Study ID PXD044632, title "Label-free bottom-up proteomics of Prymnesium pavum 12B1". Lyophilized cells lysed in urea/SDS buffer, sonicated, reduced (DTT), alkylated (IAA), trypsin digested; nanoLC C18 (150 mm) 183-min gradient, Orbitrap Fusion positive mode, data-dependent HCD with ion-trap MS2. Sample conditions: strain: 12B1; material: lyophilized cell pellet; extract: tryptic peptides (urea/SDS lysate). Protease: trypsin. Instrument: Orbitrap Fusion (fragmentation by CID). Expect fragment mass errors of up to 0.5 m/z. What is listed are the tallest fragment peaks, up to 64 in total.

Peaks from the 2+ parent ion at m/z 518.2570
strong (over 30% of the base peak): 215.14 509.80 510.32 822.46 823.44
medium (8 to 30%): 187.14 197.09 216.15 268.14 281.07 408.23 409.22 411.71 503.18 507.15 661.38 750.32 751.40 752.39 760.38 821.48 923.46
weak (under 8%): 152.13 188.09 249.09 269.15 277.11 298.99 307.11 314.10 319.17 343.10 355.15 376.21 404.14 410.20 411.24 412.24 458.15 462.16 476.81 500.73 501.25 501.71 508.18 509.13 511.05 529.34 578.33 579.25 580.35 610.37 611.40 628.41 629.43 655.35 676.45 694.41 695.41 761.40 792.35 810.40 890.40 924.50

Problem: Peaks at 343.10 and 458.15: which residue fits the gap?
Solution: The spacing comes out at 115.05. That corresponds to aspartate (D), residue mass 115.03.

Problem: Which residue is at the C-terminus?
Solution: K (lysine).

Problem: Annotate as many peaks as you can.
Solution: 307.11 -> y2 +C(cam)K, 408.23 -> y3 +T, 507.15 -> y4 +V, 578.33 -> y5 +A, 750.32 -> y7 +GD, 821.48 -> y8 +A, 411.24 -> y8++, 215.14 -> b2 +LT, 343.10 -> b4 +AG, 458.15 -> b5 +D, 529.34 -> b6 +A, 628.41 -> b7 +V, 197.09 -> b2-H2O, 268.14 -> b3-H2O, 610.37 -> b7-H2O, 187.14 -> a2, 501.25 -> a6, 611.40 -> b7-H2O isotope

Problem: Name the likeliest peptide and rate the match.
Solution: LTAGDAVTC(cam)K
Match confidence: 0.99
Competing matches: none in contention